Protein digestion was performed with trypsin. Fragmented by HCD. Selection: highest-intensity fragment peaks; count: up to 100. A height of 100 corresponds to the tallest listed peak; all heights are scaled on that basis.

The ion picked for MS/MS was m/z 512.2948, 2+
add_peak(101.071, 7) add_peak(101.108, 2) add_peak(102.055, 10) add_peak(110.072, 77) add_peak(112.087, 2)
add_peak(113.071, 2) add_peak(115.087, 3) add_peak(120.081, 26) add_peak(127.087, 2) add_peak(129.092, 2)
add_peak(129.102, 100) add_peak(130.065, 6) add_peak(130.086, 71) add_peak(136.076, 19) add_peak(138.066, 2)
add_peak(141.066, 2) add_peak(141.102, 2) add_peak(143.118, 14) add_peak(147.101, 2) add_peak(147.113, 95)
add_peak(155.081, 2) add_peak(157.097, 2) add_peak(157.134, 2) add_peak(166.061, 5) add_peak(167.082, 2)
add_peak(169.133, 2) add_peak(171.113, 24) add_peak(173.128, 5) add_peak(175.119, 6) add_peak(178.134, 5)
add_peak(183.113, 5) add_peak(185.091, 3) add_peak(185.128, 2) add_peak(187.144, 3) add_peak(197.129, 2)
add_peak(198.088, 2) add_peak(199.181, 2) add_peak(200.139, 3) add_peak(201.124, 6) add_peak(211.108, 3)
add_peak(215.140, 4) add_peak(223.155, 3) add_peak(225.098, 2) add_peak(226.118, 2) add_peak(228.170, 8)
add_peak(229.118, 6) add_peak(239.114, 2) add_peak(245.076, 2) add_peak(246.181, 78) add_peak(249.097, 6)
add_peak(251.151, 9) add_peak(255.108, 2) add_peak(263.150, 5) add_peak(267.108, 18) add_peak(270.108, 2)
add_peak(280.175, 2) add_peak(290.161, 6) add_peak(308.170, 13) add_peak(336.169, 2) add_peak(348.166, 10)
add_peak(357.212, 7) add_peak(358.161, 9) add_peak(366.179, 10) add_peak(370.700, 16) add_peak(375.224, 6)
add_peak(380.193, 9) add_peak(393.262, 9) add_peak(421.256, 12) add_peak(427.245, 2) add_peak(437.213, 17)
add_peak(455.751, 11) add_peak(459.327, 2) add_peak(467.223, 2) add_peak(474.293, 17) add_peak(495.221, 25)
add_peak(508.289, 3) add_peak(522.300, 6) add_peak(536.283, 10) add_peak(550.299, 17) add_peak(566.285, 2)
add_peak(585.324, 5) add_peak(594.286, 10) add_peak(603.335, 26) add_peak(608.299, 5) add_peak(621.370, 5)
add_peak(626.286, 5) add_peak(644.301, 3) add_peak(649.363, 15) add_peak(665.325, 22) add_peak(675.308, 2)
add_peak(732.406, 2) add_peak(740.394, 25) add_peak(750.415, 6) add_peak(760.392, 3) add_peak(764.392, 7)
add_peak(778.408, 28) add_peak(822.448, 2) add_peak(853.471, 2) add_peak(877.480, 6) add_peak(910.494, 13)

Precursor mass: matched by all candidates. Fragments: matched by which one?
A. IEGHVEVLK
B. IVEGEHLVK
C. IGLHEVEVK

Option C. Match counts for b and y ions: 8 for A, 7 for B and 17 for C.

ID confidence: 99%
Fragment ions: 147.113 [y1], 246.181 [y2], 375.224 [y3], 474.293 [y4], 603.335 [y5], 740.394 [y6], 370.700 [y6++], 853.471 [y7], 427.245 [y7++], 910.494 [y8], 455.751 [y8++], 171.113 [b2], 421.256 [b4], 550.299 [b5], 649.363 [b6], 778.408 [b7], 877.480 [b8], 129.102 [y1-H2O], 130.086 [y1-NH3], 228.170 [y2-H2O], 357.212 [y3-H2O], 585.324 [y5-H2O], 760.392 [b7-H2O], 143.118 [a2], 393.262 [a4], 522.300 [a5], 621.370 [a6], 750.415 [a7], 201.124 [int EV-CO], 211.108 [int EV-H2O], 223.155 [int LH-CO], 229.118 [int EV], 239.114 [int HE-CO], 249.097 [int HE-H2O], 251.151 [int LH], 267.108 [int HE], 308.170 [int GLH], 348.166 [int HEV-H2O], 358.161 [int EVE], 366.179 [int HEV], 380.193 [int LHE], 437.213 [int GLHE], 495.221 [int HEVE], 101.108 [K immonium], 102.055 [E immonium], 110.072 [H immonium]